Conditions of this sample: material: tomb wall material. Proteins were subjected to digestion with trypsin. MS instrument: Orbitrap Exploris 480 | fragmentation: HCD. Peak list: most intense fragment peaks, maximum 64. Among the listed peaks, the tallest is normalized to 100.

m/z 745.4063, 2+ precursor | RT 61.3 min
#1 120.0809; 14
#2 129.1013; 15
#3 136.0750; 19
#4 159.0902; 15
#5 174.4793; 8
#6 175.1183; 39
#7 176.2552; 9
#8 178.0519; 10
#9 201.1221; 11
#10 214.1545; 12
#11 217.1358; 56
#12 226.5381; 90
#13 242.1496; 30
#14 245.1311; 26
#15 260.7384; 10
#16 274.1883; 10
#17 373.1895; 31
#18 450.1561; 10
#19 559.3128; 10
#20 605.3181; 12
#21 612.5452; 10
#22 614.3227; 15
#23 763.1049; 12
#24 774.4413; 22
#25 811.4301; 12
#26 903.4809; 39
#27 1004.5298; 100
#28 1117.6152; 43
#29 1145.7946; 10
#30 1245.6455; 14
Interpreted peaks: 175.1183 y1 +R, 274.1883 y2 +V, 774.4413 y7, 903.4809 y8 +E, 1004.5298 y9 +T, 1117.6152 y10 +L, 559.3128 y10^2+, 245.1311 b2 +ML, 373.1895 b3 +Q, 217.1358 a2, 214.1545 int LQ-CO, 242.1496 int LQ
Leading candidate: MLQLTENATTIVR
How sure: confident
Intensity explained: 58% | Bond coverage: 7 of 12 | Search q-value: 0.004 | Measured neutral mass: 1488.798 Da